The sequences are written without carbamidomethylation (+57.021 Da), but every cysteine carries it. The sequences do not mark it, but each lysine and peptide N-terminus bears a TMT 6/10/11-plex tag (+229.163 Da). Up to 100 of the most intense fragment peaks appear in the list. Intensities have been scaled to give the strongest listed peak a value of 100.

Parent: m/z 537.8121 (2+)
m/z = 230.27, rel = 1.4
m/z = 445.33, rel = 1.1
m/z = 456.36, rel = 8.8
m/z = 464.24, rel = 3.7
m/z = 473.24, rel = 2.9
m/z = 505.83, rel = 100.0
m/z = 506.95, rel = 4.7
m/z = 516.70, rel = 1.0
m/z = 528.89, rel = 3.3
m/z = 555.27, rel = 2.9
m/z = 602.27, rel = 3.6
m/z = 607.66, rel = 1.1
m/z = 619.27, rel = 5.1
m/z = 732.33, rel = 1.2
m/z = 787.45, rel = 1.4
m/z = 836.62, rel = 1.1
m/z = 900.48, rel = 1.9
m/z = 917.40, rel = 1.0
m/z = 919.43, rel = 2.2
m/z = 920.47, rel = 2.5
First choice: LM[+15.9949]EPALR
How sure: very likely
Lower-ranked matches: -
Modifications: oxidation on M2; Formula: C44[13C]4H84N11[15N]O13S; Calculated monoisotopic mass: 1073.6106 Da; Precursor mass error: -0.9 ppm; Matched intensity: 18%; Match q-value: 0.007; From protein: Acetyl-CoA synthetase (PAPYR_1269, A0ABQ8UX06); Taxon: Paratrimastix pyriformis; Observed mass: 1073.610 Da; Residues whose order the peaks leave open: L1-E3, P4-A5
Marked peaks:
456.36  y4
619.27  b3
787.45  b5
900.48  b6
473.24  b2-17
602.27  b3-17
528.89  precursor-18^2+

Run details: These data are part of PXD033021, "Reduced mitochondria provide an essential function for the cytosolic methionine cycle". Sample origin: Paratrimastix pyriformis. Experimental condition: material: cells; tmt channels: differential centrifugation subcellular fractions (LOPIT). Proteins were proteolysed with trypsin. These are CID spectra acquired on Orbitrap Fusion. Expect fragment mass errors of up to 0.5 m/z.